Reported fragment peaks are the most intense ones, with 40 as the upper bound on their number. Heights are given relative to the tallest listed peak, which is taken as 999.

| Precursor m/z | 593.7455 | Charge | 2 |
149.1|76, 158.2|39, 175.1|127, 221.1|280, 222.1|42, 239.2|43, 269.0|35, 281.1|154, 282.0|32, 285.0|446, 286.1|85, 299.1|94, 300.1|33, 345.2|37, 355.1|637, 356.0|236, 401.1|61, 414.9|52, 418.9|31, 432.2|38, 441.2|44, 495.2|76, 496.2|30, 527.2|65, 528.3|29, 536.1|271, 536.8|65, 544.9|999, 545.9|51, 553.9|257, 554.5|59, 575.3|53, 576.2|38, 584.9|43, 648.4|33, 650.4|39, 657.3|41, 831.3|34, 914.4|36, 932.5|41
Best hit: RTNS[Phospho]SEQER
Est. probability: 85%
Other possibilities: RT[Phospho]NSSEQER (confidence 5%)
Modifications: phosphorylation on S4
Formula: C41H72N17O22P
Mass error: -0.9 ppm
Explained intensity: 52%
Bonds covered: 4 of 8
Protein's organism: Mus musculus
Order not fixed by the main ion series: R1-S4, Q7-E8
Assigned peaks, taking the likeliest candidate:
m/z 175.1: y(1)
m/z 432.2: y(3)
m/z 281.1: y(4)²⁺
m/z 648.4: y(5)
m/z 158.2: y(1)-NH3
m/z 831.3: y(7)-H3PO4
m/z 932.5: y(8)-H3PO4
m/z 355.1: b(3)-NH3
m/z 441.2: b(4)-H3PO4
m/z 221.1: b(4)-H3PO4²⁺
m/z 657.3: b(6)-H3PO4
m/z 914.4: b(8)-H3PO4
m/z 544.9: precursor-H3PO4²⁺
m/z 584.9: precursor-H2O²⁺

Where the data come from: The sample analysed here came from Mus musculus. Instrument of acquisition: Orbitrap Fusion Lumos. Expect fragment mass errors of up to 0.5 m/z.